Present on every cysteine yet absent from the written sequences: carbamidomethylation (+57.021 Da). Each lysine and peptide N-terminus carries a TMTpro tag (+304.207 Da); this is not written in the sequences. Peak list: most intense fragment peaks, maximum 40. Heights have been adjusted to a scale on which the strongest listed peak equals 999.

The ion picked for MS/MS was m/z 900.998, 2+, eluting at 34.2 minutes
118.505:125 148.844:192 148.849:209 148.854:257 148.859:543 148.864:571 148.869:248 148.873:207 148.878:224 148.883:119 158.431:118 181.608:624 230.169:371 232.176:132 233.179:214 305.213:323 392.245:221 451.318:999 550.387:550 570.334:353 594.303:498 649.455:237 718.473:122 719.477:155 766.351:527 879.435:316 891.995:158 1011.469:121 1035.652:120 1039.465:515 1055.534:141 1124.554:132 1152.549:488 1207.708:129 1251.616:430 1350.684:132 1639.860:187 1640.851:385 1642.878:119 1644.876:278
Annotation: y1+ +K (451.32), y2+ +V (550.39), y3+ +V (649.46), y6+ +LCL (1035.65), y8+ +GD (1207.71), b1+ +S (392.25), b3+ +SD (594.30), b5+ +GD (766.35), b6+ +L (879.44), b7+ +C (1039.47), b8+ +L (1152.55), b9+ +V (1251.62), b10+ +V (1350.68), a7+ (1011.47), a8+ (1124.55), prec-H2O++ (892.00), tag ion (305.21)
Match: SSDGDLCLVVK
Probability: 0.99
PTMs: only the fixed ones | Backbone bonds with an ion: 8 of 10 | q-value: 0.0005 | Protein: Poly(A) RNA polymerase GLD2 (TENT2, Q6PIY7) | Protein positions: 211-221 | Protein's organism: Homo sapiens | Observed mass: 1799.981 Da

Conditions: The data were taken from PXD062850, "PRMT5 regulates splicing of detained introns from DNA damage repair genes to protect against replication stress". This one is from Homo sapiens. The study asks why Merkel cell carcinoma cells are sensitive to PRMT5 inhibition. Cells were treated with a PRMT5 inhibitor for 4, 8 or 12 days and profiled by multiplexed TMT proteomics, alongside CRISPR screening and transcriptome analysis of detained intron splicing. Recorded for this sample: material: Merkel cell carcinoma cells. The proteins were cleaved with trypsin. Fragmentation: HCD; instrument: Orbitrap Eclipse.